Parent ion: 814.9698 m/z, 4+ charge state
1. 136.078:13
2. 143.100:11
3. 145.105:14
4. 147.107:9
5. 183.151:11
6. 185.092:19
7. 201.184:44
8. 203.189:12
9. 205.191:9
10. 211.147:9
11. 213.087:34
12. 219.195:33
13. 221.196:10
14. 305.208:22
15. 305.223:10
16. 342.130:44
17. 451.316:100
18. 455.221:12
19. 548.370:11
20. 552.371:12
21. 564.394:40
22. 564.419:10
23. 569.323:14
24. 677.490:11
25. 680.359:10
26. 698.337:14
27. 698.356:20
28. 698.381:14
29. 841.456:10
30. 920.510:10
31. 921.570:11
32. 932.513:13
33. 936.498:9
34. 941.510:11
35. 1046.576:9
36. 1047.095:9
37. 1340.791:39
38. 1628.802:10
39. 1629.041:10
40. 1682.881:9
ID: [iTRAQ8plex]-TYEPIK[iTRAQ8plex]PEDLSPLFPDELIK[iTRAQ8plex] (almost certain)
Monoisotopic mass: 3255.8411 Da
Precursor mass error: +2.8 ppm
Cleavages seen: 10 of 19
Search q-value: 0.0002
Observed mass: 3255.850 Da
Order not fixed by the main ion series: T1-Y2, P4-K6, P7-D9, L10-S11, P12-L13, F14-P15, D16-E17
Annotated peaks: 451.316 -> y1+; 564.394 -> y2+; 677.490 -> y3+; 921.570 -> y5+; 569.323 -> b2+; 698.356 -> b3+; 1340.791 -> b6+; 841.456 -> b9++; 941.510 -> b11++; 1046.576 -> b13++; 680.359 -> b3-H2O+; 932.513 -> b11-H2O++; 185.092 -> internal SP; 136.078 -> immonium Y; 305.208 -> tag ion

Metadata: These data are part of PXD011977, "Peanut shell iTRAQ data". The biological source of the sample is Arachis hypogaea. Recorded for this sample: run type: fraction series; material: shell; extract: high-pH reversed-phase peptide fraction; itraq channels: mixed treatment conditions. Protease: trypsin. Measurements were performed with TripleTOF 5600 as the instrument.